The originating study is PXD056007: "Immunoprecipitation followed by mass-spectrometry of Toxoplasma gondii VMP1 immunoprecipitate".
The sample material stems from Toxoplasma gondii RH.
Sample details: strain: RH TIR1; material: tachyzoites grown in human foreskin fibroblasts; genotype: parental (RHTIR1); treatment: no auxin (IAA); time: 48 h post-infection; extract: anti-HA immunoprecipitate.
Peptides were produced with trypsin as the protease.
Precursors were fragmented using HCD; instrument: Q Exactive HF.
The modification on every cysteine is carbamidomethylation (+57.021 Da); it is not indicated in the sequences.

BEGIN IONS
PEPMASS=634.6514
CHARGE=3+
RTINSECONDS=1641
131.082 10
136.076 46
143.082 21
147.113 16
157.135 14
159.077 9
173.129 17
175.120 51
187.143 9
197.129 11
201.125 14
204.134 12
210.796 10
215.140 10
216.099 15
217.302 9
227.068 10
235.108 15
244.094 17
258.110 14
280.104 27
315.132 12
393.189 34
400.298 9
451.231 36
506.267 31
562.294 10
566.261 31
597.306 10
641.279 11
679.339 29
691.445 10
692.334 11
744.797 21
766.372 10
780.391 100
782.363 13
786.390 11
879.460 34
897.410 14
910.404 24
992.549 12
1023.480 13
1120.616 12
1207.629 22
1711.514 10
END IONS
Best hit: AADQATHSQLVTLDFER
Estimated probability: 99%
Modifications: none; Calculated mass: 1900.9279 Da; Precursor error: +2.3 ppm; Matched intensity: 57%; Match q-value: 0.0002; Stretches of unproven order: Q4-H7, F15-E16
Matched peaks: 780.39 y6, 175.12 y1, 451.23 y3, 879.46 y7, 566.26 y4, 679.34 y5, 910.40 b9, 1207.63 y10, 143.08 b2, 244.09 int DQ, 173.13 int VT-CO, 216.10 int SQ, 201.13 int VT, 258.11 b3, 1023.48 b10, 992.55 y8, 1120.62 y9, 315.13 int ADQ, 197.13 int TL-H2O, 215.14 int TL, 187.14 int TL-CO